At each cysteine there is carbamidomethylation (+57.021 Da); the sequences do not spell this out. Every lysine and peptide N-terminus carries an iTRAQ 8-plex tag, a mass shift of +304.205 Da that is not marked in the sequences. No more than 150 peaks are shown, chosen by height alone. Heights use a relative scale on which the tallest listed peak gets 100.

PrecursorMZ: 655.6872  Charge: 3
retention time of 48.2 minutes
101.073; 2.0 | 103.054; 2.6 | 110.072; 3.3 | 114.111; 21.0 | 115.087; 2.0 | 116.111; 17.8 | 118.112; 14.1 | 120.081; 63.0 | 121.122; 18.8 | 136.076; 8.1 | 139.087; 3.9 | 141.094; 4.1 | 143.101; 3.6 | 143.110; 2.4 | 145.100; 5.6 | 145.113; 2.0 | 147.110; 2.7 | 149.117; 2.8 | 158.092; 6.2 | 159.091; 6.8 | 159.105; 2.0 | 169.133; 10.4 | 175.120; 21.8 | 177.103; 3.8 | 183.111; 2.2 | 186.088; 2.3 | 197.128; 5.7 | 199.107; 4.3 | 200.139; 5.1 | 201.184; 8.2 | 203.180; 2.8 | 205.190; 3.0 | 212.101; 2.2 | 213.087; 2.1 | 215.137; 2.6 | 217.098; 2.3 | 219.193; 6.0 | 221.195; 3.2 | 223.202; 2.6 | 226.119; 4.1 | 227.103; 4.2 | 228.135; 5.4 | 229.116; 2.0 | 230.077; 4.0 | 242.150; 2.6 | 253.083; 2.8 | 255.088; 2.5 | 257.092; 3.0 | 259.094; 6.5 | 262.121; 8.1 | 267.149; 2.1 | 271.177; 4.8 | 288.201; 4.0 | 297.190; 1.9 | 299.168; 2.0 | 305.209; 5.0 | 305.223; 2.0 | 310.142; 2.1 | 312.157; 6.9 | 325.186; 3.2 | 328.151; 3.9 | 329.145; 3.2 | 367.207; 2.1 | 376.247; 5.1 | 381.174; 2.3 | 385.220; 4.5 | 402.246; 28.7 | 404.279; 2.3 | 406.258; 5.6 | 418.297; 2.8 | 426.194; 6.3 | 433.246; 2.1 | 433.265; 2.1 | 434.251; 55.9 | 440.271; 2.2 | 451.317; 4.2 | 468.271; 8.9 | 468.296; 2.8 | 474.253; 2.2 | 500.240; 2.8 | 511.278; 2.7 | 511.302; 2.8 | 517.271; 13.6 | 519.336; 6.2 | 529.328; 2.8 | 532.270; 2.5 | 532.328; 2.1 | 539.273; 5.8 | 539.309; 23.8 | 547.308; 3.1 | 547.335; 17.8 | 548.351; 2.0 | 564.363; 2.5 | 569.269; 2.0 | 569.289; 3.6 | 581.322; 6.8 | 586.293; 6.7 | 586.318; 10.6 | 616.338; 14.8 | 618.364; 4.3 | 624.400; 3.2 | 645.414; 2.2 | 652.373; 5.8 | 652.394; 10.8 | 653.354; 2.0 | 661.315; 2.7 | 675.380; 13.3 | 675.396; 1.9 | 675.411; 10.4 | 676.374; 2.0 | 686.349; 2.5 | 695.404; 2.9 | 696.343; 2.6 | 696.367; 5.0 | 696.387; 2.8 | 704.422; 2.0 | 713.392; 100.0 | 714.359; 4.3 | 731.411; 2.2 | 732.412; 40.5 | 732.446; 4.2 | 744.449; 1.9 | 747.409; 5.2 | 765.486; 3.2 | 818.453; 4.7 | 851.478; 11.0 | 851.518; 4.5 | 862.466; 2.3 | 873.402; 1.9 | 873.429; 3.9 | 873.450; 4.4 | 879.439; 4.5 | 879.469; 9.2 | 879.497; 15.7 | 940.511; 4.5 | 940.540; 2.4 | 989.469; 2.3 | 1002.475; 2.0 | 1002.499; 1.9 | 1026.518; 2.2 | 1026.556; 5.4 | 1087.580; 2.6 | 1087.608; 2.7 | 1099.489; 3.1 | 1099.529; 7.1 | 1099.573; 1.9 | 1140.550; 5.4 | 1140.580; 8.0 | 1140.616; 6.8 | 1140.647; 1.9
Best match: YAILTPETWPQWR, fairly confident
Mods: only the fixed ones
Chemical formula: C87[13C]7H137N22[15N]O23
Calculated mass: 1964.0463 Da
Precursor mass error: -3.3 ppm
Bond coverage: 9 of 12
Stretches of unproven order: T8-W9, P10-W12
Peak identities: b2 539.31, y1 175.12, reporter ion 114.11, reporter ion 121.12, reporter ion 116.11, reporter ion 118.11, b3 652.39, y4 586.32, b1 468.27, Imm-Y 136.08, y8 1099.53, Imm-W 159.09, y1-NH3 158.09, intact tag 305.21, y6 873.43, y4-NH3 569.29, a3 624.40, b4 765.49, y7 1002.48

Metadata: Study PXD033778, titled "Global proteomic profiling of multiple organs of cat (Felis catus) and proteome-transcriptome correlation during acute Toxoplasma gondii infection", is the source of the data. organism=Felis catus. Digested with trypsin. The instrument was TripleTOF 5600.